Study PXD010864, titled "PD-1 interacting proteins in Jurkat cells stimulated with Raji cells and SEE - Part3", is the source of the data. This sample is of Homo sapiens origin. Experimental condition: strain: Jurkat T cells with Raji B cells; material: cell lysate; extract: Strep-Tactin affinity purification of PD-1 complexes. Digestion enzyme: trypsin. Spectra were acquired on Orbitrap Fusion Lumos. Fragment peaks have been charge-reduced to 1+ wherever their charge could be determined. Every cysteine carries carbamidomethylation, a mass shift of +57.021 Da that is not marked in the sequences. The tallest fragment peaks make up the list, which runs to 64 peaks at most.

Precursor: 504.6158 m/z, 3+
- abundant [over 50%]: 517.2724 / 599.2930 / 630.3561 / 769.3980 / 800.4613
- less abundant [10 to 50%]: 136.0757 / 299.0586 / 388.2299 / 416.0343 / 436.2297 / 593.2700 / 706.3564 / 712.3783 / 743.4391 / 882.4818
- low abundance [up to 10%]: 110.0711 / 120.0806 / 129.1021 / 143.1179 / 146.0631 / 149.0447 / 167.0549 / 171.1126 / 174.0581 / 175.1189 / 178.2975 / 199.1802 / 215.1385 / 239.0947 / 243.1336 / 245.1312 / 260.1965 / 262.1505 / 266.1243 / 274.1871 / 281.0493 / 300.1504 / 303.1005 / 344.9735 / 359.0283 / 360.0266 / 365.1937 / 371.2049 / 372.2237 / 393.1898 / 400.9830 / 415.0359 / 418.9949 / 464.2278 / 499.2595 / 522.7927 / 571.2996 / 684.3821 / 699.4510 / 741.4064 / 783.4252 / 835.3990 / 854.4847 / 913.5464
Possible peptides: {"HQVAYLGLLENVR": "confident"}
PTMs: none; Precursor mass error: -0.0 ppm; Bond coverage: 11 of 12; Protein: Unconventional myosin-Ig (MYO1G, B0I1T2); Taxon: Homo sapiens; Order taken from the database: H1-Q2
Fragment matches: 110.07 [immonium H]; 136.08 [immonium Y]; 143.12 [int VA-CO]; 171.11 [int VA]; 175.12 [y1]; 215.14 [int LE-CO]; 243.13 [int LE]; 266.12 [b2]; 274.19 [y2]; 300.15 [b5^2]; 365.19 [b3]; 371.20 [y3-NH3]; 372.22 [y6^2]; 388.23 [y3]; 436.23 [b4]; 499.26 [y4-H2O]; 517.27 [y4]; 571.30 [a5]; 599.29 [b5]; 630.36 [y5]; 684.38 [a6]; 712.38 [b6]; 741.41 [a7]; 743.44 [y6]; 769.40 [b7]; 800.46 [y7]; 854.48 [a8]; 882.48 [b8]; 913.55 [y8]